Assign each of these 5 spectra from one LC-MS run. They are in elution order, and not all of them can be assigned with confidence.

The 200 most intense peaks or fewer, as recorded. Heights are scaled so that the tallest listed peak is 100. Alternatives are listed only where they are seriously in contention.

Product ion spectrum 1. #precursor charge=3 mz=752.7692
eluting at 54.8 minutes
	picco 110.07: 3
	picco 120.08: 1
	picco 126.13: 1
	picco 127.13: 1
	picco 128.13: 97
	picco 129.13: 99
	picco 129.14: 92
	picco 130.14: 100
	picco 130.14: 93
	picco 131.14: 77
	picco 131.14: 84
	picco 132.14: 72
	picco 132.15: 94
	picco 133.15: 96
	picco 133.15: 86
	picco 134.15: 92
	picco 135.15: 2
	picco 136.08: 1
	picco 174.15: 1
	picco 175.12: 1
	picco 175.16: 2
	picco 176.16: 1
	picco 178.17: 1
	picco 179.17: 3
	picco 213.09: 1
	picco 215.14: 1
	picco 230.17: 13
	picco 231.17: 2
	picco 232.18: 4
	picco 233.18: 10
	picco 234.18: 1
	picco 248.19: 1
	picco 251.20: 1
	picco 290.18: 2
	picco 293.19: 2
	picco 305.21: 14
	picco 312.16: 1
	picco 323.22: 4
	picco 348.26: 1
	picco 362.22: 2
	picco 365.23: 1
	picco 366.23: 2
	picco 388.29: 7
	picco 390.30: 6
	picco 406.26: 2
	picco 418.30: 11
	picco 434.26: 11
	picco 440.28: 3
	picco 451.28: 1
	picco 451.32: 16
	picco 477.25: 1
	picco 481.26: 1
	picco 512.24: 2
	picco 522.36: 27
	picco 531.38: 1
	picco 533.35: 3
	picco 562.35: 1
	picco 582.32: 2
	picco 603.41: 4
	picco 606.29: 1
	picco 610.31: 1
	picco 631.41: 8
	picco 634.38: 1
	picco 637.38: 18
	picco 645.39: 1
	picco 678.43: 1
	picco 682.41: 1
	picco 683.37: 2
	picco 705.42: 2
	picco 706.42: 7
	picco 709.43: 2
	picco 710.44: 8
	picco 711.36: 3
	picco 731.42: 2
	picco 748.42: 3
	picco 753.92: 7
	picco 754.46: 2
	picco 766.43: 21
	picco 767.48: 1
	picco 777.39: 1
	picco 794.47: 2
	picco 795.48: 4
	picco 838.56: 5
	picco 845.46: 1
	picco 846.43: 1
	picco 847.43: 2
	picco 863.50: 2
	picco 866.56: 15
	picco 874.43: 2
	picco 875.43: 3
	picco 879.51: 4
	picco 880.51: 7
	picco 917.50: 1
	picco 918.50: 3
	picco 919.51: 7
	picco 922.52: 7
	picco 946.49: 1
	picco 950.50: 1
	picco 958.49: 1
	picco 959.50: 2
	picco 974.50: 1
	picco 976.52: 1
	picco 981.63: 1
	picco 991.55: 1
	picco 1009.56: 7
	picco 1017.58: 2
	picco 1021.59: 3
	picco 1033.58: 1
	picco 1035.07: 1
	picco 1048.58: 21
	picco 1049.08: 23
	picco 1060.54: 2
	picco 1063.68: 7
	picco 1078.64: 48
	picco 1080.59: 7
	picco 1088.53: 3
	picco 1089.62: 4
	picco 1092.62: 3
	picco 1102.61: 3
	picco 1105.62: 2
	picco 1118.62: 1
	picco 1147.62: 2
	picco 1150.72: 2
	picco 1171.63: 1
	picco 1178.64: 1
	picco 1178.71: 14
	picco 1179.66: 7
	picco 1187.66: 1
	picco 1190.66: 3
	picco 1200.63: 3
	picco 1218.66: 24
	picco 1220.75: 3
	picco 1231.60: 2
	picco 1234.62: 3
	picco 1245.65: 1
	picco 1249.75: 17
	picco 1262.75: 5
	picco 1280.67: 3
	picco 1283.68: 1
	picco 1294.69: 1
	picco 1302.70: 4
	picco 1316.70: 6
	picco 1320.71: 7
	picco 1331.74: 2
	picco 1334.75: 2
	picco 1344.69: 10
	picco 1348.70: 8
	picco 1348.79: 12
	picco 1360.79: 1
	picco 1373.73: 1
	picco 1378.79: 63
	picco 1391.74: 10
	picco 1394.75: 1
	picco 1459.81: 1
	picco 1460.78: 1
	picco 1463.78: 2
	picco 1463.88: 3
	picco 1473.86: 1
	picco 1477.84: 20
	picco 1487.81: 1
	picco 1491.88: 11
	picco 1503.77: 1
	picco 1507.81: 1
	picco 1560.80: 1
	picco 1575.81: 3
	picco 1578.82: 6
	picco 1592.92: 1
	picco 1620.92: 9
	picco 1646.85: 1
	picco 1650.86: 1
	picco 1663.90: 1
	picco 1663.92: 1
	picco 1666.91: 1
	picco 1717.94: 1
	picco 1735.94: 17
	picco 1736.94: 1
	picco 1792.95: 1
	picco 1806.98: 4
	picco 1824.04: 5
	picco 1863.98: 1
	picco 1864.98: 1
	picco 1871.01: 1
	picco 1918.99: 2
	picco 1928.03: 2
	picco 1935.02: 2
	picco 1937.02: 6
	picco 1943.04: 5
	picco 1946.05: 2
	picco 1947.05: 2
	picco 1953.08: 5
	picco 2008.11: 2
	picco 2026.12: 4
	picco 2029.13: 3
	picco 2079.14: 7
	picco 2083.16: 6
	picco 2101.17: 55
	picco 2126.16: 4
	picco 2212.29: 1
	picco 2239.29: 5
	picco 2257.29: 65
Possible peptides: {"[TMTpro]-EK[TMTpro]PDVAEIEDAK[TMTpro]": "98%"}
Monoisotopic mass: 2255.2831 Da
Identified fragments: [(126.13, "reporter ion"), (127.13, "reporter ion"), (128.13, "reporter ion"), (129.13, "reporter ion"), (129.14, "reporter ion"), (130.14, "reporter ion"), (130.14, "reporter ion"), (131.14, "reporter ion"), (131.14, "reporter ion"), (132.14, "reporter ion"), (132.15, "reporter ion"), (133.15, "reporter ion"), (133.15, "reporter ion"), (134.15, "reporter ion"), (135.15, "reporter ion"), (305.21, "tag ion"), (406.26, "a1"), (434.26, "b1"), (451.32, "y1"), (522.36, "y2"), (637.38, "y3"), (748.42, "y4-H2O"), (766.43, "y4"), (838.56, "a2"), (866.56, "b2"), (879.51, "y5"), (1078.64, "b4"), (1473.86, "b8-NH3")]

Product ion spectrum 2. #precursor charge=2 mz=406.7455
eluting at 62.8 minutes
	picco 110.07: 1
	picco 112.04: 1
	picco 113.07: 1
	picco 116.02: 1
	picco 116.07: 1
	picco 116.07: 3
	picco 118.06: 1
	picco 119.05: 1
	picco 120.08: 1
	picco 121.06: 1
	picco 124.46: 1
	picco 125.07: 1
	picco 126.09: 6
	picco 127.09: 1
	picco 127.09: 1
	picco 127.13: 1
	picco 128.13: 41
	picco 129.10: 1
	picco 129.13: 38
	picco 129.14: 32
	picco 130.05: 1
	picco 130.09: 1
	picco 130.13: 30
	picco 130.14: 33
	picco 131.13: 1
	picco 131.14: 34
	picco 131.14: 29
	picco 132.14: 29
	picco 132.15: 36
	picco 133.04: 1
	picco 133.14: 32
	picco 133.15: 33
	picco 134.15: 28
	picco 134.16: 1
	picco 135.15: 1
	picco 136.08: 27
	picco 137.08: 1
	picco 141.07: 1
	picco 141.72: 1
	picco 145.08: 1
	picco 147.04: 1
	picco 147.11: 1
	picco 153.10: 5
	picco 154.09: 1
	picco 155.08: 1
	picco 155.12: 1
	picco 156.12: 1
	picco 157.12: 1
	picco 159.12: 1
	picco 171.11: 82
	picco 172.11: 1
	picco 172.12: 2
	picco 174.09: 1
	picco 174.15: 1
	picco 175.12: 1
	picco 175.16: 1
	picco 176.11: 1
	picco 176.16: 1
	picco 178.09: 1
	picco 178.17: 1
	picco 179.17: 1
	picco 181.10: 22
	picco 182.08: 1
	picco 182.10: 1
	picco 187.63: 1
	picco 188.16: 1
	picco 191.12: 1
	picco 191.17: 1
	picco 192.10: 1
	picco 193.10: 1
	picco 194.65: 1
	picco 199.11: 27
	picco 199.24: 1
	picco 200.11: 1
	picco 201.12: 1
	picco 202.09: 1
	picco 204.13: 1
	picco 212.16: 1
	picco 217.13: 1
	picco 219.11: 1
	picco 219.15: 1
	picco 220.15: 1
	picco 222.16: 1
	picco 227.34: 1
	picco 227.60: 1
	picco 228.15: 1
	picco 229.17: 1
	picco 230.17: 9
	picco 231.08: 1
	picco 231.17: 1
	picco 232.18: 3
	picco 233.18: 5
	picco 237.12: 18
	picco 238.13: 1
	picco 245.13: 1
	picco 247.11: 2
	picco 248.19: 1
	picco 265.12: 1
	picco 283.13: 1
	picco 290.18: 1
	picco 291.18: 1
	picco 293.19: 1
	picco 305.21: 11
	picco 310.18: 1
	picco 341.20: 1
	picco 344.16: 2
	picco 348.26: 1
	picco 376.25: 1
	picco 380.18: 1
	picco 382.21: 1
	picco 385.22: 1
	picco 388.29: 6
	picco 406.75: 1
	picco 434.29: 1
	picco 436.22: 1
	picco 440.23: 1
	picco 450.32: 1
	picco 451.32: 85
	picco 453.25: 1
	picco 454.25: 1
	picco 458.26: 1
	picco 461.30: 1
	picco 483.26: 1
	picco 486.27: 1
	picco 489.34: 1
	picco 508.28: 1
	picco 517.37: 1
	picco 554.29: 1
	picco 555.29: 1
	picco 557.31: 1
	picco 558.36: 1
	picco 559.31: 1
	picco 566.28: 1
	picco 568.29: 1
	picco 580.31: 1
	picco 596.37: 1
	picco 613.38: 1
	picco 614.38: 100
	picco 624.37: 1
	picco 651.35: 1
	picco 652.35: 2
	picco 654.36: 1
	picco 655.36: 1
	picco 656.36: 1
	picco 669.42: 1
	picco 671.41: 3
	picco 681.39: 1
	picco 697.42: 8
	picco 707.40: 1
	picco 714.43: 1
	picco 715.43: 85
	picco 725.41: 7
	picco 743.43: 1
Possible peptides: unassigned

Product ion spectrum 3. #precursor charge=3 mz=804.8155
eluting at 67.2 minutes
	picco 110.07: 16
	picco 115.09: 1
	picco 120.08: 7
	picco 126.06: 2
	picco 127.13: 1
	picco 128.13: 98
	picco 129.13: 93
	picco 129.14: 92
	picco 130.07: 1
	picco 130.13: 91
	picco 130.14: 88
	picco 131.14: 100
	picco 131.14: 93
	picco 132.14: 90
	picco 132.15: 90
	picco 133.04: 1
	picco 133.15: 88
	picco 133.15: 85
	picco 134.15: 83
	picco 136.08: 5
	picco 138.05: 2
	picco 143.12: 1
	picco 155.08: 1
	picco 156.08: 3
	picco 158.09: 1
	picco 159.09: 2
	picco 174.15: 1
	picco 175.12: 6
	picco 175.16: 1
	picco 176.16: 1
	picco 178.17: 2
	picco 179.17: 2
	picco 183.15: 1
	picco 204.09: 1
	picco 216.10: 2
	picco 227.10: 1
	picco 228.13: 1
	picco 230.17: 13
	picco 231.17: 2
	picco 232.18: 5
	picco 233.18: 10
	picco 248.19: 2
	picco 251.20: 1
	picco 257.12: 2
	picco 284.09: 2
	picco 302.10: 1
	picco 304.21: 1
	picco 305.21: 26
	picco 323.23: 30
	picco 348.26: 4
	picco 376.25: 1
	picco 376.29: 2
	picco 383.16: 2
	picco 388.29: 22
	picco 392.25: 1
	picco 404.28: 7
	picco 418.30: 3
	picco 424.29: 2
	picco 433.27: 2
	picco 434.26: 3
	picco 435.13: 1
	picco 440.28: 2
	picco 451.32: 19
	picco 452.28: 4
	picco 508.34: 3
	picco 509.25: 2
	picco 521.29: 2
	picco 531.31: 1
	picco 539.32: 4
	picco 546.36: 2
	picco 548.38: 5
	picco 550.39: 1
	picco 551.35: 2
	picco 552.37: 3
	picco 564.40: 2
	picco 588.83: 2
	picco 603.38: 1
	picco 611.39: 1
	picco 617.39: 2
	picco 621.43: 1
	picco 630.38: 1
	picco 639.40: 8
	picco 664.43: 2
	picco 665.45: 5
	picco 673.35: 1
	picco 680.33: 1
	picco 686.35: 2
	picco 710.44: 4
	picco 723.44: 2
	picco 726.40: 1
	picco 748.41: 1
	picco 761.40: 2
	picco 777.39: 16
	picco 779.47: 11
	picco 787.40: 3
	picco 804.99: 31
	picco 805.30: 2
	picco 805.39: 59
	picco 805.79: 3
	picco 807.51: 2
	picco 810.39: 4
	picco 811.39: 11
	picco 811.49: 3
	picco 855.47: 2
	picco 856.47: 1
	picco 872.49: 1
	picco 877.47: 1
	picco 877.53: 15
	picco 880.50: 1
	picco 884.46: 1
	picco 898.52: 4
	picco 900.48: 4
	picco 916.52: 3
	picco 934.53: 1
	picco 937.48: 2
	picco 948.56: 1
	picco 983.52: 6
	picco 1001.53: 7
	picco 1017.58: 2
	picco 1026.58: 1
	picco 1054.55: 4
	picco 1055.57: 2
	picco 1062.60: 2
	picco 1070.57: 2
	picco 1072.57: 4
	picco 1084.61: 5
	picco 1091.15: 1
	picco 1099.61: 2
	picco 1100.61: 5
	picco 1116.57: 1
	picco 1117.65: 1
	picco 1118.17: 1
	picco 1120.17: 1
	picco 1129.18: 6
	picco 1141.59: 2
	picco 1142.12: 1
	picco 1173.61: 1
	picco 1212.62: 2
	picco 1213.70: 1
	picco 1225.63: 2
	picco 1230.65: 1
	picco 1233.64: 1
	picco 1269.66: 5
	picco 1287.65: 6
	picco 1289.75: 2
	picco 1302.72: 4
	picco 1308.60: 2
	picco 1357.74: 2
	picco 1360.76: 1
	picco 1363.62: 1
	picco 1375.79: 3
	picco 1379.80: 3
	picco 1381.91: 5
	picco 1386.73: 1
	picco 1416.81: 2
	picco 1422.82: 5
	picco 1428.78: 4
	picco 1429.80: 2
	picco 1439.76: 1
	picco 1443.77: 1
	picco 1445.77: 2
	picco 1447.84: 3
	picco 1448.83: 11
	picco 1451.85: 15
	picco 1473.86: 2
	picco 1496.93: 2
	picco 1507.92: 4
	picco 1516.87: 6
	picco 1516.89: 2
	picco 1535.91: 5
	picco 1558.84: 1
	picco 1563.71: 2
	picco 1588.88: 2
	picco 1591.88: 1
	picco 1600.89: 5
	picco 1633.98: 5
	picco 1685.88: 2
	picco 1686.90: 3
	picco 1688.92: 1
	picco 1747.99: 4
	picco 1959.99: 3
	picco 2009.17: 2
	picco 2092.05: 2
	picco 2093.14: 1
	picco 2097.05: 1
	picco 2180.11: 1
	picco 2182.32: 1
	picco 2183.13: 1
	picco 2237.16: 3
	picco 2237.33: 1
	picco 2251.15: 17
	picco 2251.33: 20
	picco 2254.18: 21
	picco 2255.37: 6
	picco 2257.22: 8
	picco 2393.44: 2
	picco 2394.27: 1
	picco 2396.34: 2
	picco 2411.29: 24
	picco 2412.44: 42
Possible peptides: no peptide assigned

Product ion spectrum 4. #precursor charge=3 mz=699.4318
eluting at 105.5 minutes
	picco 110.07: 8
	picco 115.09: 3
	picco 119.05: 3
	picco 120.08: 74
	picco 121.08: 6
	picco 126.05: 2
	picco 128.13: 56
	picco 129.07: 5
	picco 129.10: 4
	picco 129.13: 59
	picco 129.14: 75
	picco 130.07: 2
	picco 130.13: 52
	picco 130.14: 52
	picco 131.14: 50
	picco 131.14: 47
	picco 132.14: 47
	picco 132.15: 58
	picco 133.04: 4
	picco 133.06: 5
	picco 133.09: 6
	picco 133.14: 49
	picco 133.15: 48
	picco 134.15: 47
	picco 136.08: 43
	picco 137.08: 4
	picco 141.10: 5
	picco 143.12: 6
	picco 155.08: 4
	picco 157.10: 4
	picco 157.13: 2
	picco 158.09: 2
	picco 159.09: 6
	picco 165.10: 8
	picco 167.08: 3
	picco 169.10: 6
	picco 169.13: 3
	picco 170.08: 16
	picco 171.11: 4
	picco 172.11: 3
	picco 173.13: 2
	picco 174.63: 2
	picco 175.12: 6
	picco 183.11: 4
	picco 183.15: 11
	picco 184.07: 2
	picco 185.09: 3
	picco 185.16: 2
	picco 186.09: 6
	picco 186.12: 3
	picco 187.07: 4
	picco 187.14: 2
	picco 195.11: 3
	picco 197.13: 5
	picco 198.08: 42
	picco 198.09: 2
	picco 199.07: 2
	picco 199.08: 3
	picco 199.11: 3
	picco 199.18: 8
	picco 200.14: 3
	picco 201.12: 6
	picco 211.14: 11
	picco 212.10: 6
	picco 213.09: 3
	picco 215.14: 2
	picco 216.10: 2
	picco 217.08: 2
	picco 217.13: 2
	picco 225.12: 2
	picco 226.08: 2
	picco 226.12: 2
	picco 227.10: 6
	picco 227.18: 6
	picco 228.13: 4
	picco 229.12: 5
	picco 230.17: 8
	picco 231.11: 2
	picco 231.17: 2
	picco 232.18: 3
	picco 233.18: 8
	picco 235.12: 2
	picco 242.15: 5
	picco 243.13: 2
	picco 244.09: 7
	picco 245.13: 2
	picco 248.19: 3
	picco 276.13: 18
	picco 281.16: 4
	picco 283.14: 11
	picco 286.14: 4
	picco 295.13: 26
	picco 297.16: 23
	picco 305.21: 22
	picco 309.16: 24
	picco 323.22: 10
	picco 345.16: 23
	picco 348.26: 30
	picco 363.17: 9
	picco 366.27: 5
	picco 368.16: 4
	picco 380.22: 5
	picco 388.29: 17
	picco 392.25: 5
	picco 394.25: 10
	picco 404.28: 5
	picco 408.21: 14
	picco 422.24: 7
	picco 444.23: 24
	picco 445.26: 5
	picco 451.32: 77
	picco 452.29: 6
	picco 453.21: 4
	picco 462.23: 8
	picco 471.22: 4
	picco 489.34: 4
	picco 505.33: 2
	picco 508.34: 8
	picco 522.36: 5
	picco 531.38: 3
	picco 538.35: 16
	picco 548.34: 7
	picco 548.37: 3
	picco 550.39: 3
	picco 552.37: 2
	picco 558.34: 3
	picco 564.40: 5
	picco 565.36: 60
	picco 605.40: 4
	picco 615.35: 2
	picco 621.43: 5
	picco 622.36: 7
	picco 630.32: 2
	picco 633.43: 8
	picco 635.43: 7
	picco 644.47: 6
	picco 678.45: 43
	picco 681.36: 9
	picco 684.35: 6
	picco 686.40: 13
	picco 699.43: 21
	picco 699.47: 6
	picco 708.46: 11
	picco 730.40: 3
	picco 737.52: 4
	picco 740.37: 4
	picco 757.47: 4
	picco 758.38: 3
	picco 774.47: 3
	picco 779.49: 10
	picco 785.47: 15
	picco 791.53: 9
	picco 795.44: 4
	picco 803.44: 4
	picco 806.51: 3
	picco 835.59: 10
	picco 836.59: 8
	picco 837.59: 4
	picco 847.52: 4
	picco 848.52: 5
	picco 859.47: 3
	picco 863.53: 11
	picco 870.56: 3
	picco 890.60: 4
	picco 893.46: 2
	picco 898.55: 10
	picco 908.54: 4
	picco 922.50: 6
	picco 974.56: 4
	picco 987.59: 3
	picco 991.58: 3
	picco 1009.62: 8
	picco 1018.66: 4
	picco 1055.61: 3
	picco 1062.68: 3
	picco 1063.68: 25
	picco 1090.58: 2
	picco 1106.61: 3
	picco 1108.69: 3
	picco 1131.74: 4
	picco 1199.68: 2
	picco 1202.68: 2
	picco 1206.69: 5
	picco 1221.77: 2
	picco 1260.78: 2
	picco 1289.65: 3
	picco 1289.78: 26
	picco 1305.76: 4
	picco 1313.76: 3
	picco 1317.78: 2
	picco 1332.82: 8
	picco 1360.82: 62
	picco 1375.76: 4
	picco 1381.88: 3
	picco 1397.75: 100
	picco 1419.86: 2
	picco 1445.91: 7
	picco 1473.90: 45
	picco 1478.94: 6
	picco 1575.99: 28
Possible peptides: {"[TMTpro]-FLILDRMLPELK[TMTpro]": "40%"}
Identified fragments: [(120.08, "immonium F"), (121.08, "immonium F iso1"), (128.13, "reporter ion"), (129.13, "reporter ion"), (129.14, "reporter ion"), (130.13, "reporter ion"), (130.14, "reporter ion"), (131.14, "reporter ion"), (131.14, "reporter ion"), (132.14, "reporter ion"), (132.15, "reporter ion"), (133.14, "reporter ion"), (133.15, "reporter ion"), (134.15, "reporter ion"), (305.21, "tag ion"), (451.32, "y1"), (452.29, "b1"), (564.40, "y2"), (565.36, "b2"), (678.45, "b3"), (699.43, "parent^3+"), (757.47, "y10-H2O^2+"), (791.53, "b4"), (1062.68, "b6"), (1289.78, "b8-NH3"), (1305.76, "y8")]

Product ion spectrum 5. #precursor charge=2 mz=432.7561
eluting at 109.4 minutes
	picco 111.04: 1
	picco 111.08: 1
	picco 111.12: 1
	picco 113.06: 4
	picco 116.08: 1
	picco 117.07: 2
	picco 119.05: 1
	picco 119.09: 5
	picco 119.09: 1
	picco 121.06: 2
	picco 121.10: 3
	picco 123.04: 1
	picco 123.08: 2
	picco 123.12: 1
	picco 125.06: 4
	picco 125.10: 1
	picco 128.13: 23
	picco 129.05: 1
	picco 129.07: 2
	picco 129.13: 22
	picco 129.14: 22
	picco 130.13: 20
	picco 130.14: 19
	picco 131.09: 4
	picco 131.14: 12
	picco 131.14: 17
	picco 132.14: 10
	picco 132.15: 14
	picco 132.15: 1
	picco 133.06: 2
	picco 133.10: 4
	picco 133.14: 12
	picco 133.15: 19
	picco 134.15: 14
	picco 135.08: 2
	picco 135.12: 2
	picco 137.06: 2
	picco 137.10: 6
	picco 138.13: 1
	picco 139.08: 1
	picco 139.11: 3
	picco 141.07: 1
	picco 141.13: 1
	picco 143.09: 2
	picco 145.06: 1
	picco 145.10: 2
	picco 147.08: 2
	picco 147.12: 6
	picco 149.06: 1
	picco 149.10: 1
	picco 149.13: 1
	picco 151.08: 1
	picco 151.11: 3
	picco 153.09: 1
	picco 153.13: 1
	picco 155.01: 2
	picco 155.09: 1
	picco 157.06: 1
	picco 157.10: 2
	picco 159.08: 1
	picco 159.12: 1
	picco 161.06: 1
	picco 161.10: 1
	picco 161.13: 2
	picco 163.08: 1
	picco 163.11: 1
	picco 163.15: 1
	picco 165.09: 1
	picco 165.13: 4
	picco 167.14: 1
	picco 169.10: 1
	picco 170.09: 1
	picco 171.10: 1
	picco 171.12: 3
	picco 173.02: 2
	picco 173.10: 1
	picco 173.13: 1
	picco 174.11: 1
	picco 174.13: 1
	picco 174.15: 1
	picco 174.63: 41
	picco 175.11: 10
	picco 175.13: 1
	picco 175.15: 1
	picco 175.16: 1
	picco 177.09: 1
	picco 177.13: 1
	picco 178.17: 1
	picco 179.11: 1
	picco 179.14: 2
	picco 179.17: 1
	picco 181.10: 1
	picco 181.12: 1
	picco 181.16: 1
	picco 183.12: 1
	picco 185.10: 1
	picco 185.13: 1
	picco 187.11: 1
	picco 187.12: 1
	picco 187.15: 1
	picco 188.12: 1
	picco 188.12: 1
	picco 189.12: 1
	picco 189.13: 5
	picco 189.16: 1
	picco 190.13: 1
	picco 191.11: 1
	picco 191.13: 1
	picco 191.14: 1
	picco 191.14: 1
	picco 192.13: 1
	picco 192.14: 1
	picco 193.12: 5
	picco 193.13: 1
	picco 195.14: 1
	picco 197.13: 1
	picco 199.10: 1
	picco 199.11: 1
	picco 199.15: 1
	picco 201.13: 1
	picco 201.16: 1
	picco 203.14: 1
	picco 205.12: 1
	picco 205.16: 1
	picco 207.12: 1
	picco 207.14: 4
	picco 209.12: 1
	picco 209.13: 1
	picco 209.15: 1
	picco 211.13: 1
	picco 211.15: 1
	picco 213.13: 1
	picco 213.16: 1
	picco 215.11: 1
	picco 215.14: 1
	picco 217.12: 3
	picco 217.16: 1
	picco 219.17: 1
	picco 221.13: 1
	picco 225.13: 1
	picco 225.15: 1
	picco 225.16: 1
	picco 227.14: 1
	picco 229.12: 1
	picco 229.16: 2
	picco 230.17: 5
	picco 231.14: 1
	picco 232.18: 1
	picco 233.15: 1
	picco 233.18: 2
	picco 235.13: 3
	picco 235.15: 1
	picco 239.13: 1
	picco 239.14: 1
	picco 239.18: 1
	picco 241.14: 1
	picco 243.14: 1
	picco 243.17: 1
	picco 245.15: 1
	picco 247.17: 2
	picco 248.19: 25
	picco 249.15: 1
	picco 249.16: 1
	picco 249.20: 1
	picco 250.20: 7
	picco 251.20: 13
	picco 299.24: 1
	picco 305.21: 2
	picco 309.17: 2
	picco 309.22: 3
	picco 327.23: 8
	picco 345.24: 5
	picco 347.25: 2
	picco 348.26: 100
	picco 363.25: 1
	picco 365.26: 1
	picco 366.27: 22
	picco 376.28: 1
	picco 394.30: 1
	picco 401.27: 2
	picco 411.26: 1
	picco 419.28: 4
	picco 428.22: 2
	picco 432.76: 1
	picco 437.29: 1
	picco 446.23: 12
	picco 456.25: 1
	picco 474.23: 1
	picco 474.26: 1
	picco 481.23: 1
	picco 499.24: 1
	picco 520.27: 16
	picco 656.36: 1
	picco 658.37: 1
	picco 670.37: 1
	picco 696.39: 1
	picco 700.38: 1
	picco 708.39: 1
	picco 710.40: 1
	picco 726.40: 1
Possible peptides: unidentified

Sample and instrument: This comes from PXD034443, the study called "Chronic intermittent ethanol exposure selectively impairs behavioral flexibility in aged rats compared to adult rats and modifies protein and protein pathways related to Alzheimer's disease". Sample source (organism): Rattus norvegicus. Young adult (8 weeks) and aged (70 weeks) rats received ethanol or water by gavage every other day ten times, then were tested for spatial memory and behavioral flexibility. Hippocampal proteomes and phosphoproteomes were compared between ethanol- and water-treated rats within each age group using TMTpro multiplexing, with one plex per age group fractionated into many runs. Conditions of this sample: material: hippocampus; time: aged (70 weeks old at start); tmt mix: ethanol gavage and water gavage rats; fraction: 18. The protein sample was treated with trypsin for digestion. Instrument of acquisition: Q Exactive HF.